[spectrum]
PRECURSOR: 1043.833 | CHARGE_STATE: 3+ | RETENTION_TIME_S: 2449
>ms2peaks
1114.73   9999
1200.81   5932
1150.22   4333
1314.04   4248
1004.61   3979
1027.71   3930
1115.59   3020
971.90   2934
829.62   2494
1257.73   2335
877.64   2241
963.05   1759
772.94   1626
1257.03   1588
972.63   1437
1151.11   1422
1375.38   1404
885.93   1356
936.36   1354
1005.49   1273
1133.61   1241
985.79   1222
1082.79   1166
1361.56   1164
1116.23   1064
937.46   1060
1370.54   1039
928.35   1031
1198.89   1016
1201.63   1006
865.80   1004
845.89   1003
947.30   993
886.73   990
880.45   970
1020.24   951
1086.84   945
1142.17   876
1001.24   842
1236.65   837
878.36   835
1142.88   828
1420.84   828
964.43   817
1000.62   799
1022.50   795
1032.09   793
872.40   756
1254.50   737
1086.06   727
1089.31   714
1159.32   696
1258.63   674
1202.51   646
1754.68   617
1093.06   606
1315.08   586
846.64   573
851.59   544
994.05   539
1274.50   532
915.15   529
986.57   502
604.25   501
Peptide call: C(+57.02)EPFERVQIDTPEEYM(+15.99)GSVIETISQR
Certainty: confident, 99%
Molecular formula: C133H209N35O48S2; Bond coverage: 14 of 25; Taxon: Trichococcus patagoniensis
Peaks accounted for: b_22++ = 1314.04; y_14++ = 829.62; b_19-H2O++ = 1133.61; y_17++ = 985.79; b_23-H2O++ = 1361.56; b_23++ = 1370.54; y_16++ = 928.35; b_20++ = 1198.89; b_14++ = 865.80; b_15++ = 947.30; y_11+ = 1236.65; y_15++ = 878.36; b_19++ = 1142.88; y_24++ = 1420.84; b_21-H2O++ = 1254.50; b_9+ = 1159.32; y_15+ = 1754.68; b_18++ = 1093.06; b_10+ = 1274.50; y_23+++ = 915.15; y_5+ = 604.25

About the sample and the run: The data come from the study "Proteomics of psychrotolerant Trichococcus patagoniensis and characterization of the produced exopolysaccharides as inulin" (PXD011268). Sample from Trichococcus patagoniensis. The sample: strain: DSM 18806T; material: cells; treatment: growth at 0 °C; extract: French press lysate, in-gel tryptic digest; fraction: gel slice b. Protease: trypsin. The instrument was LTQ Orbitrap, and the fragmentation method was CID. The fragment scans are low resolution (about ±0.5 m/z).